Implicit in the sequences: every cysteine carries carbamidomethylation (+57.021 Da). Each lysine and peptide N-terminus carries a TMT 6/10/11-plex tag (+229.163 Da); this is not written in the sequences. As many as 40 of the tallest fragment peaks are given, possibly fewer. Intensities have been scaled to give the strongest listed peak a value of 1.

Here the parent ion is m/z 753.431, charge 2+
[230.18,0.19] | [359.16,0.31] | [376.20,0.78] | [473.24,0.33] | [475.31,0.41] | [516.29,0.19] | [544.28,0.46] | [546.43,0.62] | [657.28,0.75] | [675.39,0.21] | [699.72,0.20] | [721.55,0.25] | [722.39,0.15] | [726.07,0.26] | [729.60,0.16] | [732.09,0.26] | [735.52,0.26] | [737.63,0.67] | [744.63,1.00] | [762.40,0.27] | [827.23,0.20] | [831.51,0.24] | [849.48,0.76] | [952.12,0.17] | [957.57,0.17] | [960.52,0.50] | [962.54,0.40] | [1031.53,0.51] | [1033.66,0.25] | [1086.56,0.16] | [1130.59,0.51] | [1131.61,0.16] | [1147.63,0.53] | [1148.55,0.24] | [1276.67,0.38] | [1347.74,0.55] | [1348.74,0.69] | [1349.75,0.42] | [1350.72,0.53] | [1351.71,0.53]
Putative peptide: ENALSSEAVK [almost certain]
Intensity explained: 60%; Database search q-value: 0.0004; Protein: Beta-gamma crystallin domain containing 3 (Crybg3, A0A338P6N4); Precursor neutral mass: 1504.847 Da; Residues the ladder does not order: none
Fragment annotation: y1 at 376.20, y2 at 475.31, y3 at 546.43, y4 at 675.39, y5 at 762.40, y6 at 849.48, y7 at 962.54, y8 at 1033.66, y9 at 1147.63, b1 at 359.16, b2 at 473.24, b3 at 544.28, b4 at 657.28, b6 at 831.51, b7 at 960.52, b8 at 1031.53, b9 at 1130.59, a3 at 516.29, parent-H2O++ at 744.63, b9 isotope at 1131.61, y9 isotope at 1148.55

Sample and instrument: Sampled organism(s): Mus musculus. The peptides come from proteins digested with trypsin. The peptide ions were fragmented by CID; the mass spectrometer was Orbitrap Fusion Lumos. Fragment masses are of low resolution, good to about 0.5 m/z.